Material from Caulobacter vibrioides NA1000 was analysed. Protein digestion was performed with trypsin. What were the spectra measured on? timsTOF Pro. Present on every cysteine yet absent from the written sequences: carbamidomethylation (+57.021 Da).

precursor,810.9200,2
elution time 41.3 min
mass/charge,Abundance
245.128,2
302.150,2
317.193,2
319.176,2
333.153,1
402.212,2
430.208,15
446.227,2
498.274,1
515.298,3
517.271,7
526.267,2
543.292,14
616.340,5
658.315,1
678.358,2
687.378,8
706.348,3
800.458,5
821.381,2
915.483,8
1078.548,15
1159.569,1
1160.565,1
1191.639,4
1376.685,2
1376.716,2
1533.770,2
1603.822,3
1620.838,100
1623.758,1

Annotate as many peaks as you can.
| m/z | ion |
|---|---|
| 1620.84 | parent |
| 430.21 | b4 |
| 1078.55 | y10 |
| 543.29 | b5 |
| 915.48 | y9 |
| 687.38 | y7 |
| 517.27 | y5 |
| 616.34 | y6 |
| 800.46 | y8 |
| 1191.64 | y11 |
| 515.30 | a5 |
| 706.35 | b6 |
| 1376.72 | y13 |
| 526.27 | b5-NH3 |
| 821.38 | b7 |
| 402.21 | a4 |
| 302.15 | b3 |
| 245.13 | b2 |
| 317.19 | y3 |
| 678.36 | a6 |
| 333.15 | internal FGQ |

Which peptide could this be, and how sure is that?
PFGQIYDLAVAEAAR
Estimated confidence: 99%

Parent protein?
HAD superfamily sugar phosphatase (CCNA_00742, A0A0H3C7P2), residues 196 to 210.

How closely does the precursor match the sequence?
We calculate m/z 810.9227, so the error is -3.3 ppm.